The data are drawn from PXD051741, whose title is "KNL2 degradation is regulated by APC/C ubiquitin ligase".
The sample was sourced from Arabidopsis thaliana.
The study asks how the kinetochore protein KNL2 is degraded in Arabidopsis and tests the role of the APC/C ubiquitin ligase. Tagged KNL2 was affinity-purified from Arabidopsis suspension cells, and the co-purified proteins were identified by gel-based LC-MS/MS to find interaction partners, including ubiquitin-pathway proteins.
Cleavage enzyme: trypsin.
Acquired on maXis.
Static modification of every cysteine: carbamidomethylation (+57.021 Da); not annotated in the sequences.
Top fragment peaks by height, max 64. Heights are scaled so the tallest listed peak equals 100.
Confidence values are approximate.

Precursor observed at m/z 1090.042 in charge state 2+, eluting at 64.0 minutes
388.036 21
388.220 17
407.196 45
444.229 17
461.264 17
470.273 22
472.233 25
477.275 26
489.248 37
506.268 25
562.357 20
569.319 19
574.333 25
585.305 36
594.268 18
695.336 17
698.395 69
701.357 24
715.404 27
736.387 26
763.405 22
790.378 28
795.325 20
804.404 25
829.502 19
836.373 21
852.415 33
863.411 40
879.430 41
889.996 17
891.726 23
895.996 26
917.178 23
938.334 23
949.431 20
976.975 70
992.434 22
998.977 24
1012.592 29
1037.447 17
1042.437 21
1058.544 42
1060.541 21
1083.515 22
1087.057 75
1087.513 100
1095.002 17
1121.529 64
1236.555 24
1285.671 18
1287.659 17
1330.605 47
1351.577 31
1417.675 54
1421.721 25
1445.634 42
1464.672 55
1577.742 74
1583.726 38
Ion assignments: y3 = 407.196 | y4 = 506.268 | y6 = 763.405 | y9 = 1121.529 | y10 = 1236.555 | y11 = 1351.577 | y12 = 1464.672 | y13 = 1577.742 | b5 = 489.248 | b7 = 715.404 | b10 = 1058.544 | b6-NH3 = 585.305 | b7-NH3 = 698.395
Sequences that fit:
- GAVFNLLLDDGWDKEVMEK 99%
Bond coverage: 9 of 18 | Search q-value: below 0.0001 | Neutral mass: 2178.069 Da | Order not shown by the fragments: G1-N5, G11-D13, K14-E15, M17-K19